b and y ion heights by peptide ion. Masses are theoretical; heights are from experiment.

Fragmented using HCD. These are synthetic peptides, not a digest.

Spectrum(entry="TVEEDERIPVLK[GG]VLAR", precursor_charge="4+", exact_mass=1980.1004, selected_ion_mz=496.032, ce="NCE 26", ions=[(175.119,11,"y1"),(201.123,77,"b2"),(229.658,4,"y4(2+)"),(246.156,31,"y2"),(330.166,6,"b3"),(350.727,32,"y5(2+)"),(359.240,69,"y3"),(407.269,32,"y6(2+)"),(430.193,4,"b7(2+)"),(458.309,99,"y4"),(459.209,2,"b4"),(469.965,19,"y11(3+)"),(486.735,10,"b8(2+)"),(505.329,18,"y8(2+)"),(508.307,2,"y12(3+)"),(508.607,6,"b12(3+)"),(535.262,10,"b9(2+)"),(541.630,3,"b13(3+)"),(551.321,10,"y13(3+)"),(561.872,2,"y9(2+)"),(574.235,6,"b5"),(584.796,14,"b10(2+)"),(594.335,100,"y14(3+)"),(627.358,22,"y15(3+)"),(639.922,2,"y10(2+)"),(700.446,34,"y5"),(704.443,8,"y11(2+)"),(761.957,24,"y12(2+)"),(813.531,23,"y6"),(826.478,13,"y13(2+)"),(859.379,3,"b7"),(890.999,4,"y14(2+)"),(912.599,3,"y7"),(972.463,10,"b8"),(1009.652,4,"y8"),(1168.584,6,"b10"),(1281.668,2,"b11")])

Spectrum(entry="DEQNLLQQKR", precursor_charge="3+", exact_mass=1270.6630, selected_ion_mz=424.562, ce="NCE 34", ions=[(175.119,79,"y1"),(245.077,18,"b2"),(280.169,6,"y4(2+)"),(303.214,18,"y2"),(336.711,29,"y5(2+)"),(373.135,3,"b3"),(393.253,15,"y6(2+)"),(431.272,46,"y3"),(450.275,6,"y7(2+)"),(487.178,3,"b4"),(559.331,100,"y4"),(600.262,2,"b5"),(672.415,84,"y5"),(785.499,27,"y6"),(899.542,10,"y7")])

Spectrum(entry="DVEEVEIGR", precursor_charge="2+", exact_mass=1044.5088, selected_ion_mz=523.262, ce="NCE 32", ions=[(175.119,7,"y1"),(215.103,53,"b2"),(232.140,30,"y2"),(287.171,6,"y5(2+)"),(344.145,20,"b3"),(345.224,33,"y3"),(473.188,13,"b4"),(474.267,61,"y4"),(572.256,2,"b5"),(573.336,57,"y5"),(702.378,56,"y6"),(831.421,100,"y7")])

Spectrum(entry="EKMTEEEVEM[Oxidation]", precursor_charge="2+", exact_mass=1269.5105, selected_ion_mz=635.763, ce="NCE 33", ions=[(166.053,100,"y1"),(258.145,6,"b2"),(295.096,32,"y2"),(389.185,9,"b3"),(394.164,7,"y3"),(490.233,5,"b4"),(523.207,1,"y4"),(619.276,5,"b5"),(748.318,5,"b6"),(877.361,12,"b7"),(976.429,10,"b8"),(1105.472,6,"b9")])

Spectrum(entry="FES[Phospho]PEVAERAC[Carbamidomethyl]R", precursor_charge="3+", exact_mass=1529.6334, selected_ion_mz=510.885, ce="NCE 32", ions=[(175.119,21,"y1"),(277.118,13,"b2"),(281.648,3,"y4(2+)"),(381.687,18,"y6(2+)"),(406.187,3,"y3"),(431.222,31,"y7(2+)"),(444.117,4,"b3"),(495.743,19,"y8(2+)"),(544.269,100,"y9(2+)"),(562.288,2,"y4"),(627.768,4,"y10(2+)"),(762.368,3,"y6")])

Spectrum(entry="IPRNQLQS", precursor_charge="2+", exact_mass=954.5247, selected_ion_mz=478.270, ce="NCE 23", ions=[(106.050,5,"y1"),(211.144,9,"b2"),(234.108,35,"y2"),(305.177,12,"b5(2+)"),(361.719,19,"b6(2+)"),(421.728,38,"y7(2+)"),(425.748,100,"b7(2+)"),(609.347,29,"b5"),(722.431,83,"b6"),(745.395,10,"y6"),(842.448,41,"y7"),(850.489,10,"b7")])

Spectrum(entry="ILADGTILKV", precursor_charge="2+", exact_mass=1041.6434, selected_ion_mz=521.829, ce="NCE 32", ions=[(227.175,40,"b2"),(246.181,19,"y2"),(298.213,3,"b3"),(359.265,14,"y3"),(465.287,1,"y9(2+)"),(472.349,3,"y4"),(571.309,13,"b6"),(573.397,2,"y5"),(630.419,17,"y6"),(684.393,3,"b7"),(745.445,19,"y7"),(816.483,100,"y8"),(929.567,30,"y9")])

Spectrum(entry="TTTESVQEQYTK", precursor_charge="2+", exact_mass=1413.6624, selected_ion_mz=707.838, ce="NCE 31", ions=[(147.113,11,"y1"),(203.103,56,"b2"),(248.160,18,"y2"),(411.224,22,"y3"),(433.193,6,"b4"),(520.225,2,"b5"),(539.282,16,"y4"),(556.267,2,"y9(2+)"),(668.325,34,"y5"),(796.384,58,"y6"),(895.452,32,"y7"),(982.484,100,"y8"),(1111.527,38,"y9"),(1212.574,60,"y10")])

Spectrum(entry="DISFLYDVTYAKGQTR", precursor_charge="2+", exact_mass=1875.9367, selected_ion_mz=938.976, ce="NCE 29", ions=[(175.119,71,"y1"),(229.118,24,"b2"),(276.167,18,"y2"),(316.150,31,"b3"),(461.247,31,"y4"),(463.219,19,"b4"),(576.303,21,"b5"),(651.328,19,"y11(2+)"),(660.379,29,"y6"),(781.404,29,"y13(2+)"),(823.442,33,"y7"),(824.920,33,"y14(2+)"),(854.393,21,"b7"),(924.490,55,"y8"),(1023.558,33,"y9"),(1138.585,65,"y10"),(1301.648,100,"y11"),(1414.733,21,"y12")])